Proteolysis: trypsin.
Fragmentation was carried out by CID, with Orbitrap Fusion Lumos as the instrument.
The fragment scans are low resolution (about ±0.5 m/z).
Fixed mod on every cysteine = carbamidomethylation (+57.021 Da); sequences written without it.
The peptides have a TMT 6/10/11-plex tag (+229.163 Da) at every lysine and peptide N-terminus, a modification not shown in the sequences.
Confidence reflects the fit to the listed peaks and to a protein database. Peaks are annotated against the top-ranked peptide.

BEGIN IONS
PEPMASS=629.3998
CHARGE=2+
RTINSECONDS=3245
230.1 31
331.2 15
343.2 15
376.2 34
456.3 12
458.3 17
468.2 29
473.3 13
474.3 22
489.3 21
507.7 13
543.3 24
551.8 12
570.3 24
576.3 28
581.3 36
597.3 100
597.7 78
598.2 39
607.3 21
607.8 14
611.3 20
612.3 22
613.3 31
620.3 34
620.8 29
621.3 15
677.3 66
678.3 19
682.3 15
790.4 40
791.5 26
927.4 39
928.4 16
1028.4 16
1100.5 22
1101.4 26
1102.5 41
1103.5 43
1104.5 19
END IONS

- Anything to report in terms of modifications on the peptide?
  The answer is no.

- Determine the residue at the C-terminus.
  Lysine, written K.

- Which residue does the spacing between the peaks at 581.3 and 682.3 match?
  Subtraction gives 101.0, which matches the residue mass of threonine (T) (101.0).

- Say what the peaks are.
  * 376.2 = y1 +K
* 489.3 = y2 +L
* 576.3 = y3 +S
* 677.3 = y4 +T
* 790.4 = y5 +L
* 927.4 = y6 +H
* 331.2 = b1 +T
* 468.2 = b2 +H
* 581.3 = b3 +L
* 682.3 = b4 +T
* 620.3 = p-H2O(2+)
* 678.3 = y4 13C
* 791.5 = y5 13C
* 928.4 = y6 13C

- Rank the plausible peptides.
  * THLTSLK: 99%

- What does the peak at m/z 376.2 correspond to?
  The identity of the m/z 376.2 peak is y1: the last residue (K), charge 1+.